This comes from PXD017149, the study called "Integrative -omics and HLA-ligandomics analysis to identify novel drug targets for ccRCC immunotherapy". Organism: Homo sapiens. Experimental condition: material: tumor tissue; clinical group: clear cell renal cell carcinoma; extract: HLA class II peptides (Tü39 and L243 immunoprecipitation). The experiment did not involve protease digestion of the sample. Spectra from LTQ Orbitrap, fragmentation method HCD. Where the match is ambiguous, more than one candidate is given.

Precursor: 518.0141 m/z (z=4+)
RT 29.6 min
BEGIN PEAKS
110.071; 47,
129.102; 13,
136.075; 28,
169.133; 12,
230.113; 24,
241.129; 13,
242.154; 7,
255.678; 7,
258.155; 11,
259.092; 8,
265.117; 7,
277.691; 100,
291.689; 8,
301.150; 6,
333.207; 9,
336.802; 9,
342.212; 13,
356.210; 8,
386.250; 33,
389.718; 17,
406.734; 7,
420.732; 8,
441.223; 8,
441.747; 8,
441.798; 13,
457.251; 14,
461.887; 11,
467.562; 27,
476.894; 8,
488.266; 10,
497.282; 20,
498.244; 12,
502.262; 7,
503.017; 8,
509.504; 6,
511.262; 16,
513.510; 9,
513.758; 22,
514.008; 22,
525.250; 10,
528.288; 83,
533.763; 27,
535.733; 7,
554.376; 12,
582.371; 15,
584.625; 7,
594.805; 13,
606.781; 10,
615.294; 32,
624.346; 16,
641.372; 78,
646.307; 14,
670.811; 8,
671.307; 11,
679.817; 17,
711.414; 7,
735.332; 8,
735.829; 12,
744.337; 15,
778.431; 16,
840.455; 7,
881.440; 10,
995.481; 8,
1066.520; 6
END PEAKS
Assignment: TRKPVEEYANCHLARAPN (prob. 0.99)
Monoisotopic mass: 2068.0272 Da
Mass error: +0.0 ppm
Cleavages seen: 15 of 17
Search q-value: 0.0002
From protein: Serotransferrin (TF, P02787)
Organism: Homo sapiens
Precursor neutral mass: 2068.027 Da
Peak identities:
BEGIN PEAKS
110.071; 47 (immonium H),
129.102; 13 (unassigned),
136.075; 28 (immonium Y),
169.133; 12 (unassigned),
230.113; 24 (y(2)),
241.129; 13 (b(2)-NH3),
242.154; 7 (b(4) 2+),
255.678; 7 (unassigned),
258.155; 11 (b(2)),
259.092; 8 (internal EE),
265.117; 7 (unassigned),
277.691; 100 (unassigned),
291.689; 8 (b(5) 2+),
301.150; 6 (y(3)),
333.207; 9 (unassigned),
336.802; 9 (unassigned),
342.212; 13 (unassigned),
356.210; 8 (b(6) 2+),
386.250; 33 (b(3)),
389.718; 17 (y(7) 2+),
406.734; 7 (unassigned),
420.732; 8 (b(7) 2+),
441.223; 8 (y(8) 2+),
441.747; 8 (unassigned),
441.798; 13 (unassigned),
457.251; 14 (y(4)),
461.887; 11 (unassigned),
467.562; 27 (unassigned),
476.894; 8 (b(12) 3+),
488.266; 10 (unassigned),
497.282; 20 (unassigned),
498.244; 12 (y(9) 2+),
502.262; 7 (b(8) 2+),
503.017; 8 (unassigned),
509.504; 6 (unassigned),
511.262; 16 (y(5)-NH3),
513.510; 9 (p-H2O 4+),
513.758; 22 (p-NH3 4+),
514.008; 22 (p-NH3 4+ iso1),
525.250; 10 (y(10)-NH3 2+),
528.288; 83 (y(5)),
533.763; 27 (y(10) 2+),
535.733; 7 (unassigned),
554.376; 12 (a(5)),
582.371; 15 (b(5)),
584.625; 7 (unassigned),
594.805; 13 (b(10) 2+),
606.781; 10 (y(11)-NH3 2+),
615.294; 32 (y(11) 2+),
624.346; 16 (y(6)-NH3),
641.372; 78 (y(6)),
646.307; 14 (b(11) 2+),
670.811; 8 (y(12)-H2O 2+),
671.307; 11 (y(12)-NH3 2+),
679.817; 17 (y(12) 2+),
711.414; 7 (b(6)),
735.332; 8 (y(13)-H2O 2+),
735.829; 12 (y(13)-NH3 2+),
744.337; 15 (y(13) 2+),
778.431; 16 (y(7)),
840.455; 7 (b(7)),
881.440; 10 (y(8)),
995.481; 8 (y(9)),
1066.520; 6 (y(10))
END PEAKS